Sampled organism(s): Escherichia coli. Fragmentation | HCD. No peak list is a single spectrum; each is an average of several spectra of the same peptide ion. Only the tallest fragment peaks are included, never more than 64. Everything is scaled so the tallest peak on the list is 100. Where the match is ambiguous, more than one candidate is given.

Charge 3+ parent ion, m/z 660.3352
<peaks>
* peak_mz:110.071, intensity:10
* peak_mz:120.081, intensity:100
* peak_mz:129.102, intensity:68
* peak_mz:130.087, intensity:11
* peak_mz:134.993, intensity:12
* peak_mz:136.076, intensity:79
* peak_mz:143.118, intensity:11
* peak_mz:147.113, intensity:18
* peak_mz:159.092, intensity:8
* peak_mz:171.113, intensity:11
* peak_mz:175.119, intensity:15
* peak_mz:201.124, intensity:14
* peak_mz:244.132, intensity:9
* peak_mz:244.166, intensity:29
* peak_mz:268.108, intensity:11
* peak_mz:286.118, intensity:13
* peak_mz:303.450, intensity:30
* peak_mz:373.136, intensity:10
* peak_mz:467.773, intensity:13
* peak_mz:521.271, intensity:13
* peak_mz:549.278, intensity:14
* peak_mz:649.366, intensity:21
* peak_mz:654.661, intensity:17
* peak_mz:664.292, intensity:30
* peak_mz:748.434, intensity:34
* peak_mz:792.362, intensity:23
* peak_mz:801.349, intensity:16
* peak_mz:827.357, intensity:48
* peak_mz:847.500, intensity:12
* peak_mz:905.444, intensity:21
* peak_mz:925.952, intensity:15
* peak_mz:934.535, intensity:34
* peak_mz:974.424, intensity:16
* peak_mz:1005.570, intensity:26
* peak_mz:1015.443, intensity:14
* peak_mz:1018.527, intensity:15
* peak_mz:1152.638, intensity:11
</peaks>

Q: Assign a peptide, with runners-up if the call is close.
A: KDDAAYYFASVVKNYPK
Probability correct: 0.99
Other possibilities: none close

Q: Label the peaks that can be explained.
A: [(147.11, "y1"), (244.17, "y2"), (521.27, "y4"), (649.37, "y5"), (748.43, "y6"), (847.50, "y7"), (934.54, "y8"), (467.77, "y8^2"), (1005.57, "y9"), (1152.64, "y10"), (925.95, "y16^2"), (244.13, "b2"), (664.29, "b6"), (827.36, "b7"), (974.42, "b8"), (129.10, "y1-H2O"), (130.09, "y1-NH3"), (654.66, "precursor-NH3^3"), (373.14, "int. DDAA"), (120.08, "imm. F"), (136.08, "imm. Y")]

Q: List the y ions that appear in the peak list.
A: y1, y2, y4, y5, y6, y7, y8, y9, y10 and y16.

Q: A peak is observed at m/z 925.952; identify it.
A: Identity of m/z 925.952: y16^2 - the last 16 residues (DDAAYYFASVVKNYPK), charge 2+.

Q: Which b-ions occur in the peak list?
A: b2, b6, b7 and b8.

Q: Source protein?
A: Cell division coordinator CpoB (cpoB, P45955), residues 196 to 212.